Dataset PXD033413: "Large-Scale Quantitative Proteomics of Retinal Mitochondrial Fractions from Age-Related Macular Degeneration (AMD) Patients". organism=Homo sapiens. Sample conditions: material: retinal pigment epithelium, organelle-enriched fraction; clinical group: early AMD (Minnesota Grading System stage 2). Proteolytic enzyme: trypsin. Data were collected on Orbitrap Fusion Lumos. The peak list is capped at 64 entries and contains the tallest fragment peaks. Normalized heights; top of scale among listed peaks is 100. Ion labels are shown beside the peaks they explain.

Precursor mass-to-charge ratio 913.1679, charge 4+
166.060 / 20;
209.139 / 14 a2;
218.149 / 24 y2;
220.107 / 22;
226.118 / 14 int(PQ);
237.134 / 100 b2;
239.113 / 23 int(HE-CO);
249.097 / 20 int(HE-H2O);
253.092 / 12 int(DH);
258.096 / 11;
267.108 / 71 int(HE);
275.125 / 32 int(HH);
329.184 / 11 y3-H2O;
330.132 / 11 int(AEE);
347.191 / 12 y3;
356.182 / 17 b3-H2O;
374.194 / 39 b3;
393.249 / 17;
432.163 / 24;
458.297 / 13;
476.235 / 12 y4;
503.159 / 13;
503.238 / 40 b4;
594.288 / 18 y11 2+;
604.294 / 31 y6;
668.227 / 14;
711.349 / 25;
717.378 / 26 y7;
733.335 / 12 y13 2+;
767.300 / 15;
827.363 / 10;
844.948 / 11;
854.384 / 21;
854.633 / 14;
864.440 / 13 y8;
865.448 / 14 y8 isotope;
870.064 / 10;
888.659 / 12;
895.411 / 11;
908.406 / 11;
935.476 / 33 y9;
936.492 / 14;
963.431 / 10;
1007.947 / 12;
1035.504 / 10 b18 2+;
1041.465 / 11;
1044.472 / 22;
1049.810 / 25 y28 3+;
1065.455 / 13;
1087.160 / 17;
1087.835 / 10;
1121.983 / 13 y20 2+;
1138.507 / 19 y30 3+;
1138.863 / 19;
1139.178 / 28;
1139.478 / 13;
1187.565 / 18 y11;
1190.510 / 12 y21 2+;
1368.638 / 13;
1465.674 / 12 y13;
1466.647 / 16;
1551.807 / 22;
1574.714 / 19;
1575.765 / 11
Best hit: VHHEPQLSDKVHNDAQSFDYDHDAFLGAEEAK [fairly high]
Modified residues: none; Molecular formula: C159H229N45O55; Monoisotopic mass: 3648.6506 Da; Precursor error: -2.2 ppm; Bonds covered: 15 of 31; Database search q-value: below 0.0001; Protein: Calumenin (CALU, O43852); Taxon: Homo sapiens; Precursor neutral mass: 3648.642 Da; Order taken from the database: V1-H2, P5-V11, N13-F18, Y20-D21, H22-D23, G27-A28, A31-K32